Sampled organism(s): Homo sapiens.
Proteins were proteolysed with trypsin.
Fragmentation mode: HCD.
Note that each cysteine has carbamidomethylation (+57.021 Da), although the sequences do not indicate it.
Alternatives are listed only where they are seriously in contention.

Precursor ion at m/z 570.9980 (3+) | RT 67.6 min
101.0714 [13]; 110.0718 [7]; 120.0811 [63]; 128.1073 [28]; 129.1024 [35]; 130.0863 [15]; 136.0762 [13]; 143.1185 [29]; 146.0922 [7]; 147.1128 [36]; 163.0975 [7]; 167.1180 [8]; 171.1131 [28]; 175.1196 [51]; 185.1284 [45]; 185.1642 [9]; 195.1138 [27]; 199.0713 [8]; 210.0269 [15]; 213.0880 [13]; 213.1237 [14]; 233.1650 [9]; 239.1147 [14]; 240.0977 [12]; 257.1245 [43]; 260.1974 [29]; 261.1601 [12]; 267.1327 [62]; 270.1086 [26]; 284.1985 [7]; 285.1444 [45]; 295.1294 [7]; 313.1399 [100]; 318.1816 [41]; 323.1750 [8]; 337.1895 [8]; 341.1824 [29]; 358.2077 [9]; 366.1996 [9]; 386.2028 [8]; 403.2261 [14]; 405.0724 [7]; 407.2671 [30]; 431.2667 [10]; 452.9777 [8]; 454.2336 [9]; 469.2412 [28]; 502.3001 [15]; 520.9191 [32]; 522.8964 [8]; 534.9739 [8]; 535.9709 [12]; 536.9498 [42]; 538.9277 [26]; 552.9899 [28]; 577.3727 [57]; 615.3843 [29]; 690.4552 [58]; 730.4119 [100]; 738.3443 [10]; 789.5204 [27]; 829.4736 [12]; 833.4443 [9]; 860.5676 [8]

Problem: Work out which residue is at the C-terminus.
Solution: K, that is, lysine.

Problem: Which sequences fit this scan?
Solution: [Acetyl]-AVQQPDGLAVLGIFLK (confident)

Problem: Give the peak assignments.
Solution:
ion	m/z
Imm-Q	101.0714
Imm-F	120.0811
y1-H2O	129.1024
y1-NH3	130.0863
y1	147.1128
a2	185.1284
b2-H2O	195.1138
b2	213.1237
y2	260.1974
internal PDG	270.1086
internal LAV	284.1985
internal GIF	318.1816
b3-H2O	323.1750
b3	341.1824
y3	407.2671
internal LGIF	431.2667
internal PDGLA	454.2336
b4	469.2412
y5	577.3727
y6	690.4552
b7	738.3443
y7	789.5204
y8	860.5676